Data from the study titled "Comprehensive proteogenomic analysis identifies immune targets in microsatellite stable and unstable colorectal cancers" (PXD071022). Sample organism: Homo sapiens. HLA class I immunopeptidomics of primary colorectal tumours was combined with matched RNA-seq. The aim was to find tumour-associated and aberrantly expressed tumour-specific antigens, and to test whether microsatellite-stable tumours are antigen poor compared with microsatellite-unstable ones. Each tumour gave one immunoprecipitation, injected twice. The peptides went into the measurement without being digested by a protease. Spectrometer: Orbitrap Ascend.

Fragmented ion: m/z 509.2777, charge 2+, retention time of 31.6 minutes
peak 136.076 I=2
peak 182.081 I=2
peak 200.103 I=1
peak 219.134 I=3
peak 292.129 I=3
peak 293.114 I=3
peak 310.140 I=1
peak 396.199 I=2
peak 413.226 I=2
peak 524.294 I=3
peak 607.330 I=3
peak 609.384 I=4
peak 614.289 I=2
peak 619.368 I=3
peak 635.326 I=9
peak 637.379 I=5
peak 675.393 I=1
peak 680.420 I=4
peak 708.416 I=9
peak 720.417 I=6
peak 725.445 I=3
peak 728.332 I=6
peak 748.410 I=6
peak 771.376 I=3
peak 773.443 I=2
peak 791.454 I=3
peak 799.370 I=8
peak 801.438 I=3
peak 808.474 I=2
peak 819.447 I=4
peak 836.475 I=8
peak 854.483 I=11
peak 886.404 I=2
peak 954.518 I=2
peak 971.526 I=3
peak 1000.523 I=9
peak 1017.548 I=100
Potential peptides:
1) [-17.0265]-QQRKIAQY: almost certain
Modified residues: cyclisation to pyroglutamate on the N-terminus
Precursor error: +0.5 ppm
Backbone bonds with an ion: 5 of 7
Taxon: Homo sapiens
Fragment ions: y1+ (182.08); y2+ (310.14); b3+ (396.20); b4+ (524.29); b5+ (637.38); b6+ (708.42); b7+ (836.48); y2-H2O+ (292.13); y2-NH3+ (293.11); b5-H2O+ (619.37); b7-NH3+ (819.45); a5+ (609.38); a6+ (680.42); a7+ (808.47); parent+ (1017.55); Imm-Y (136.08)
Probable co-eluting peptide: RQDVDNASL/2 at m/z 509.25, with y2+ (219.13); b5+ (614.29); b6+ (728.33); b7+ (799.37); b8+ (886.40)